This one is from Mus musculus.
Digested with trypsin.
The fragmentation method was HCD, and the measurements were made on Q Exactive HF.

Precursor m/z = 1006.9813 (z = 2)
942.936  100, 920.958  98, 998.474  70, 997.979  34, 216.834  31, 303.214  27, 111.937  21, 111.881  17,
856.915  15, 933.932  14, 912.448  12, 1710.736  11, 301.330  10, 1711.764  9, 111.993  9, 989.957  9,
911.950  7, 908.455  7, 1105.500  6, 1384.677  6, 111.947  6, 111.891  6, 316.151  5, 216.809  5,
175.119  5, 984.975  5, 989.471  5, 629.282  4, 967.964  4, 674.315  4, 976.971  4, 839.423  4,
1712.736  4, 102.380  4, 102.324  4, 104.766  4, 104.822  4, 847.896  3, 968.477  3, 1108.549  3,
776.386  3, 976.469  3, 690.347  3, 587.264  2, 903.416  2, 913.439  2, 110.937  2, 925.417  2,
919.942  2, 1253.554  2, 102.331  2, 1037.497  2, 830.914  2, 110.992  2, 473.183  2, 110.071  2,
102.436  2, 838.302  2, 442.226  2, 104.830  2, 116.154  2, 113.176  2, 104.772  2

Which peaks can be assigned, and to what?
| m/z | ion |
|---|---|
| 303.214 | y2+ |
| 690.347 | y6+ |
| 908.455 | y8+ |
| 1037.497 | y9+ |
| 1108.549 | y10+ |
| 1384.677 | y12+ |
| 839.423 | y14++ |
| 920.958 | y15++ |
| 473.183 | b4+ |
| 629.282 | b5+ |
| 976.469 | b8+ |
| 1105.500 | b9+ |
| 1710.736 | b15+ |
| 933.932 | b16++ |
| 830.914 | y14-NH3++ |
| 911.950 | y15-H2O++ |
| 912.448 | y15-NH3++ |
| 925.417 | b16-NH3++ |
| 997.979 | precursor-H2O++ |
| 998.474 | precursor-NH3++ |
| 110.071 | immonium H |

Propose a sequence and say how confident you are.
GDYHRYLAEFATGNDRK
Reliability: confident
Lower-ranked matches: none in contention

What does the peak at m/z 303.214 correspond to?
m/z 303.214: y2+, the last 2 residues (RK), charge 1+.